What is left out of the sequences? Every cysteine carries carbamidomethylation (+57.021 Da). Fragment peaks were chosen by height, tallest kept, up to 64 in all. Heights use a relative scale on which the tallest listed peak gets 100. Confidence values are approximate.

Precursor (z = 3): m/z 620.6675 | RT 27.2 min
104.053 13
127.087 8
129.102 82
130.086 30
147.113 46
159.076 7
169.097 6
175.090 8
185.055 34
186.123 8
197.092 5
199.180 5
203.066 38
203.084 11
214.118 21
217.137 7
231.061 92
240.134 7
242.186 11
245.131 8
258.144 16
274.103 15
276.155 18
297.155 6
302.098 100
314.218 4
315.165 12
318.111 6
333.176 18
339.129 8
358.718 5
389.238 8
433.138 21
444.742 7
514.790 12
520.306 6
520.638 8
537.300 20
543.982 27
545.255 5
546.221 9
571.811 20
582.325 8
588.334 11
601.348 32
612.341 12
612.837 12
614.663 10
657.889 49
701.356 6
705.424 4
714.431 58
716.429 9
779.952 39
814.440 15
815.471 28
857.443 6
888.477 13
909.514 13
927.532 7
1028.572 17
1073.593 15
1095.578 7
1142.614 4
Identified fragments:
| m/z | ion |
|---|---|
| 147.113 | y1 +K |
| 276.155 | y2 +E |
| 389.238 | y3 +I |
| 588.334 | y5 +AQ |
| 716.429 | y6 +K |
| 358.718 | y6²⁺ |
| 888.477 | y8 +GD |
| 444.742 | y8²⁺ |
| 1073.593 | y10 +GK |
| 537.300 | y10²⁺ |
| 601.348 | y11²⁺ +K |
| 657.889 | y12²⁺ +L |
| 714.431 | y13²⁺ +L |
| 779.952 | y14²⁺ +M |
| 520.306 | y14³⁺ |
| 815.471 | y15²⁺ +A |
| 543.982 | y15³⁺ |
| 582.325 | y16³⁺ +D |
| 231.061 | b2 +DD |
| 302.098 | b3 +A |
| 433.138 | b4 +M |
| 546.221 | b5 +L |
| 857.443 | b16²⁺ |
| 129.102 | y1-H2O |
| 130.086 | y1-NH3 |
| 258.144 | y2-H2O |
| 705.424 | y13-H2O²⁺ |
| 203.066 | a2 |
| 274.103 | a3 |
| 614.663 | prec-H2O³⁺ |
| 175.090 | AM-CO internal |
| 186.123 | KG internal |
| 203.084 | AM internal |
| 217.137 | ML-CO internal |
| 242.186 | LK internal |
| 245.131 | ML internal |
| 314.218 | KGK internal |
| 315.165 | DKA internal |
| 318.111 | DAM internal |
| 104.053 | immonium M |
| 520.638 | y14³⁺ isotope |
Top candidate: DDAMLLKGKGDKAQIEK
Conf.: 99%
Calculated monoisotopic mass: 1858.9822 Da; Error: -0.8 ppm; Matched intensity: 78%; Cleavages seen: 13 of 16; Source protein: 60 kDa heat shock protein, mitochondrial (HSPD1, P10809); Residues: 353-369; Observed mass: 1858.981 Da; Stretches of unproven order: G8-K9, G10-D11, A13-Q14

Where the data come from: Organism(s): Homo sapiens. Conditions of this sample: method: strong cation exchange fractionation; extract: strong cation exchange peptide fraction; fraction: SCX fraction 5. The digesting enzyme was trypsin. The fragmentation method was HCD.